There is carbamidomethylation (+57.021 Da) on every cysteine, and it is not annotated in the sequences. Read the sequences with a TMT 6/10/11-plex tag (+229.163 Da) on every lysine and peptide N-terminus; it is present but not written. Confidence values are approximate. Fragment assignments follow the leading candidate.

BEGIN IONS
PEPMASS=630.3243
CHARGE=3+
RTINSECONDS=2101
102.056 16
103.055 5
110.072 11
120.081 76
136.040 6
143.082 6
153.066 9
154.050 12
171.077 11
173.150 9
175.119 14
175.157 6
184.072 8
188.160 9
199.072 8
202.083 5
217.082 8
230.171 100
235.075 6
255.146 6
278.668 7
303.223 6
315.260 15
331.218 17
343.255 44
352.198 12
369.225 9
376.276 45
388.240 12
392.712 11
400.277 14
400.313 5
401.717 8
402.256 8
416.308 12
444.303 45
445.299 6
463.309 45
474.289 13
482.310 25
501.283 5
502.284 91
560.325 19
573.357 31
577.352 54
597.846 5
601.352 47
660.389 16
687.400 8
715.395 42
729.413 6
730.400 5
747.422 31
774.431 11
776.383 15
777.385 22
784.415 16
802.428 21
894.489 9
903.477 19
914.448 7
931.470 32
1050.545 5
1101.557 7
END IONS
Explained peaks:
376.276,y1
463.309,y2
577.352,y3
331.218,b1
388.240,b2
502.284,b3
601.352,b4
715.395,b5
802.428,b6
931.470,b7
445.299,y2-H2O
560.325,y3-NH3
660.389,y4-CH4SO
747.422,y5-CH4SO
894.489,y6-CH4SO
784.415,b6-H2O
914.448,b7-NH3
303.223,a1
474.289,a3
573.357,a4
687.400,a5
774.431,a6
903.477,a7
184.072,int NS-H2O
199.072,int SE-H2O
202.083,int NS
217.082,int SE
235.075,int SM(+15.99)
102.056,imm E
120.081,imm F
230.171,cleaved tag
Candidates:
1. TGNVNSEFSM(+15.99)NSK - 99%
Modified residues: oxidation on M10
Elemental formula: C73[13C]8H131N19[15N]2O28S
Monoisotopic mass: 1887.9402 Da
Error: +5.7 ppm
Matched intensity: 68%
Cleavages seen: 10 of 12
Protein match: Myosin light chain kinase 2, skeletal/cardiac muscle (Mylk2, Q8VCR8)
Species: Mus musculus
Order taken from the database: F8-M10

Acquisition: Organism: Mus musculus. Sample conditions: material: skeletal muscle. Proteins were cut into peptides with trypsin. MS used: Q Exactive HF.